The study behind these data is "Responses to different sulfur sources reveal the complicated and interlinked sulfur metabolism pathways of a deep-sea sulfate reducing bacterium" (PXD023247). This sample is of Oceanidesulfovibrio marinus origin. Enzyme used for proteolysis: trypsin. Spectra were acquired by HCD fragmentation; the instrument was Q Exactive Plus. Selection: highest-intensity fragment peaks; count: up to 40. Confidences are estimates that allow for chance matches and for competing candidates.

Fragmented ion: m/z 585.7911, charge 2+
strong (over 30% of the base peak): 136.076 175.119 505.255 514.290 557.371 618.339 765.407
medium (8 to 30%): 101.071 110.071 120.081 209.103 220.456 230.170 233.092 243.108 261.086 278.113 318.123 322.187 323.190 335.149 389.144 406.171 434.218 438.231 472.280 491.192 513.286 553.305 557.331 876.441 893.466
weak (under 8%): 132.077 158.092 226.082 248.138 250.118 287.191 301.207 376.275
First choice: YNQFLAVC(+57.02)R (0.99)
Molecular formula: C52H79N15O14S; Matched intensity: 60%; Cleavages seen: 7 of 8; Taxon: Oceanidesulfovibrio marinus
Marked peaks: 101.07 is immonium Q, 120.08 is immonium F, 136.08 is immonium Y, 158.09 is y1-NH3, 175.12 is y1, 243.11 is int. NQ, 250.12 is a2, 261.09 is b2-NH3, 278.11 is b2, 318.12 is y2-NH3, 335.15 is y2, 389.14 is b3-NH3, 406.17 is b3, 434.22 is y3, 505.26 is y4, 618.34 is y5, 765.41 is y6, 876.44 is y7-NH3, 893.47 is y7